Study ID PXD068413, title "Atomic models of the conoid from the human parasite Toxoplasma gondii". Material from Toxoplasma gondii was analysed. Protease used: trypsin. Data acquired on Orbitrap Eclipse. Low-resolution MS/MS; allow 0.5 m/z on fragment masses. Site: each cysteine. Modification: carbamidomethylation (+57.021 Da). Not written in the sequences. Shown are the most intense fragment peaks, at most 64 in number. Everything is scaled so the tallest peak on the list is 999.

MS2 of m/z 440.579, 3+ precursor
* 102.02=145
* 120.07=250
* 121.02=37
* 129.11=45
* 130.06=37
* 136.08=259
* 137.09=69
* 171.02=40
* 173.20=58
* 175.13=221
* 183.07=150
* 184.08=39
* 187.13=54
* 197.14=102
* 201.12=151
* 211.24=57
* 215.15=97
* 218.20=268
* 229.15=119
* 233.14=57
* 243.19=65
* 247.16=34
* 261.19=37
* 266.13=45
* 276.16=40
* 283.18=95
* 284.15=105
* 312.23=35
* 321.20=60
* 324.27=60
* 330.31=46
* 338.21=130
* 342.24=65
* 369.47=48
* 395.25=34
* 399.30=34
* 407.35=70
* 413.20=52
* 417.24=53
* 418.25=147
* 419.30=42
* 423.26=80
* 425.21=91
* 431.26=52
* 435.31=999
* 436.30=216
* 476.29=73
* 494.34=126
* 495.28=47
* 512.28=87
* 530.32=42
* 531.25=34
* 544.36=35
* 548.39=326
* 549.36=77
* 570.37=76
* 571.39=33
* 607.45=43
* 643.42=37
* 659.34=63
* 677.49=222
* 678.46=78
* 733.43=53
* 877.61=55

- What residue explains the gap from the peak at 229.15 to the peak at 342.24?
  Taking the difference yields 113.09, in agreement with leucine or isoleucine (L/I), residue mass 113.08.

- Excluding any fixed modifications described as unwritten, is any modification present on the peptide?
  No modification to report.

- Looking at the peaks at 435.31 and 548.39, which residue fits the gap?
  Observed difference: 113.08. Matching residue: leucine or isoleucine (L/I). Residue mass: 113.08.

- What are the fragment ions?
  y1+ (175.13); y2+ (338.21); y3+ (435.31); y3++ (218.20); y4+ (548.39); y5+ (677.49); y7+ (877.61); b2+ (229.15); b3+ (342.24); b6+ (643.42); y2-NH3+ (321.20); y3-H2O+ (417.24); y3-NH3+ (418.25); b2-H2O+ (211.24); b3-H2O+ (324.27); b4-H2O+ (425.21); b5-H2O+ (512.28); a1+ (102.02); a2+ (201.12); Imm-Y (136.08); y3-NH3+ isotope (419.30); y3+ isotope (436.30); y4+ isotope (549.36); y5+ isotope (678.46)

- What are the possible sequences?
  * EVLTSLELPYR [99%]

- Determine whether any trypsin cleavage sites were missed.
  Zero missed sites.

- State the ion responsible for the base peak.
  Assignment for m/z 435.31: y3+, i.e. the last 3 residues (PYR), charge 1+.